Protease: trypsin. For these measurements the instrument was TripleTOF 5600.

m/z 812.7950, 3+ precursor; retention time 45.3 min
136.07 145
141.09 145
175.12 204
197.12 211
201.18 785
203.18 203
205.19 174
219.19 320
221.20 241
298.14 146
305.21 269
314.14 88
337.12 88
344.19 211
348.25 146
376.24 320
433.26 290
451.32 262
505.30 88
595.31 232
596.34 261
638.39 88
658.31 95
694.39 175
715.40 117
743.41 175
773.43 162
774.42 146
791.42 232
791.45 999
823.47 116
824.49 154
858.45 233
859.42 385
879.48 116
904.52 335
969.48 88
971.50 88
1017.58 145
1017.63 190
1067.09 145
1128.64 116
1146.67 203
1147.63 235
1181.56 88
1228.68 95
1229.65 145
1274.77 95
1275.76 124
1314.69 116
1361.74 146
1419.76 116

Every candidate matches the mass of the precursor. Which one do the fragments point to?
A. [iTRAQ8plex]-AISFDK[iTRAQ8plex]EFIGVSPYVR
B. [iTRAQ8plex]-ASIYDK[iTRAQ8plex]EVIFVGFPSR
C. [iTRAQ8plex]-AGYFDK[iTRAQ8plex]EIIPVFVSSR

Answer: C, [iTRAQ8plex]-AGYFDK[iTRAQ8plex]EIIPVFVSSR. The counts of b and y ions that match are 1 for A, 1 for B and 11 for C.

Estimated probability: 99%
Peak assignments:
136.07 Y immonium
175.12 y1
348.25 a1
595.31 y5
596.34 b3
694.39 y6
743.41 b4
773.43 y7-H2O
774.42 y7-NH3
791.45 y7
823.47 b9++
904.52 y8
1017.63 y9
1128.64 y10-H2O
1146.67 y10
1419.76 b7